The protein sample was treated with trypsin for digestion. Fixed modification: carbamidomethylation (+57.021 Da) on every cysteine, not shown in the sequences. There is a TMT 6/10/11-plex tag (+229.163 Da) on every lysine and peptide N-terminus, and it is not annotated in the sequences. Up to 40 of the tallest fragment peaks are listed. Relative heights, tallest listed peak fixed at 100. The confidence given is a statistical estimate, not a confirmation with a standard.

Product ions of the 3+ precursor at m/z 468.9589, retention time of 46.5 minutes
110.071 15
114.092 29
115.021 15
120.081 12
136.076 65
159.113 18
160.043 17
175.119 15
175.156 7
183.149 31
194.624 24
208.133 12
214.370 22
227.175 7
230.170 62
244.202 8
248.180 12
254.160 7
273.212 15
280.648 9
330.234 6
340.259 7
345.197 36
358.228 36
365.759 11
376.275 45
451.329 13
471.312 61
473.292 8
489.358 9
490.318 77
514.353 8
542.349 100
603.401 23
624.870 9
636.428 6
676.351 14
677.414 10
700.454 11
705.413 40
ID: QLAYPINK, probability 99%
Modifications: only the fixed ones
Error: +0.5 ppm
Matched intensity: 59%
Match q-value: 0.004
Measured neutral mass: 1403.855 Da
Fragment matches: {"542.35": "b3", "490.32": "y2", "136.08": "imm(Y)", "230.17": "cleaved tag", "471.31": "b2", "376.28": "y1", "705.41": "b4", "358.23": "b1", "603.40": "y3", "700.45": "y4", "677.41": "a4", "514.35": "a3", "473.29": "y2-NH3", "330.23": "a1"}